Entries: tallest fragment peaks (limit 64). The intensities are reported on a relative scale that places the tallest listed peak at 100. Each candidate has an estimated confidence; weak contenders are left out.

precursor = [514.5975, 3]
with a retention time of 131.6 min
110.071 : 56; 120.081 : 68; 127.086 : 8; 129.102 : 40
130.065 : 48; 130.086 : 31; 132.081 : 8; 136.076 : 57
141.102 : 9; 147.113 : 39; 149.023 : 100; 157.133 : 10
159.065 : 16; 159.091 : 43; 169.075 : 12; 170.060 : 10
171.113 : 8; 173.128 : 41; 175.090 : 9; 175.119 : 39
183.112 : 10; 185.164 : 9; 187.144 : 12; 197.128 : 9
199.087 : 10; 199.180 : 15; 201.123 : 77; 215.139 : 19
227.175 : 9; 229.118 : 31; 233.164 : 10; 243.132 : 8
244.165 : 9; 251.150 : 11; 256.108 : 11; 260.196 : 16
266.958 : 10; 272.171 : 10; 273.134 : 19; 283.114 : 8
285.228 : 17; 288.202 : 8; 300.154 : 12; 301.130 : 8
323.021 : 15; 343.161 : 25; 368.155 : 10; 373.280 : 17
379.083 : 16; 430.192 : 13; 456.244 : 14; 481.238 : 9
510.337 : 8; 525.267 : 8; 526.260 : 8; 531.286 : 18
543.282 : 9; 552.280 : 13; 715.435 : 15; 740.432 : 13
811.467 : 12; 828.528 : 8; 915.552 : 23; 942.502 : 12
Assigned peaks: [(147.113, "y1 +K"), (260.196, "y2 +I"), (373.280, "y3 +L"), (187.144, "y3++"), (510.337, "y4 +H"), (740.432, "y6 +TE"), (811.467, "y7 +A"), (942.502, "y8 +M"), (301.130, "b2 +NW"), (129.102, "y1-H2O"), (130.086, "y1-NH3"), (273.134, "a2"), (300.154, "internal DLA"), (368.155, "internal TEH"), (481.238, "internal TEHL"), (110.071, "Imm-H"), (159.091, "Imm-W")]
Best match: NWDLAMATEHLIK, 99%
PTMs: none
Chemical formula: C69H108N18O20S
Calculated monoisotopic mass: 1540.7708 Da
Mass error: -0.1 ppm
Species: Schistosoma mansoni
Neutral mass: 1540.771 Da
Order taken from the database: N1-W2, D3-A5, T8-E9

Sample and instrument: Organism of origin: Schistosoma mansoni. Sample details: material: male head; time: adult, 45 days after mouse infection; sex: male. Proteins were subjected to digestion with trypsin.